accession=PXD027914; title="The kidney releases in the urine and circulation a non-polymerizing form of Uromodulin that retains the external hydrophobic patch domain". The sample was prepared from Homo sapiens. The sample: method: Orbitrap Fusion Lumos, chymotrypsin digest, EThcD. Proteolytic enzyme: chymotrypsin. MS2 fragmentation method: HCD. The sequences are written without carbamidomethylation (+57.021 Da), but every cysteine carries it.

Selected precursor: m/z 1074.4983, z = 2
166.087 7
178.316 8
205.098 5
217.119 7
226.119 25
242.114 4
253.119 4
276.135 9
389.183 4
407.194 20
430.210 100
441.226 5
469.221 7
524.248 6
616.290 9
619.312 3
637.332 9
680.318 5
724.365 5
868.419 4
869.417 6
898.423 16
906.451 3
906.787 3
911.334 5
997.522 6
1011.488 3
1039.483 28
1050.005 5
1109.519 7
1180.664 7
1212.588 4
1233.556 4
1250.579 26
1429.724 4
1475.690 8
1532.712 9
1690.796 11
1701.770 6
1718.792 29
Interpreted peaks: 430.21: y4, 1718.79: b17, 1039.48: b11, 1250.58: b13, 226.12: int. PQ, 898.42: y8, 1690.80: a17, 276.14: y2, 1532.71: b16, 637.33: b6, 616.29: y5, 1475.69: b15, 1109.52: y10, 469.22: int. PQGW, 1701.77: b17-17, 524.25: b5, 680.32: int. PNPQGW, 205.10: y1, 724.37: b7, 1233.56: b13-17, 868.42: b9, 1011.49: a11
Candidate peptides: {"SLHDALSGSGNPNPQGWPGAW": "99%"}
Bonds covered: 11 of 20 | Residues whose order the peaks leave open: S1-A5, G8-S9, G10-N11, P12-N13, P14-Q15, P18-G19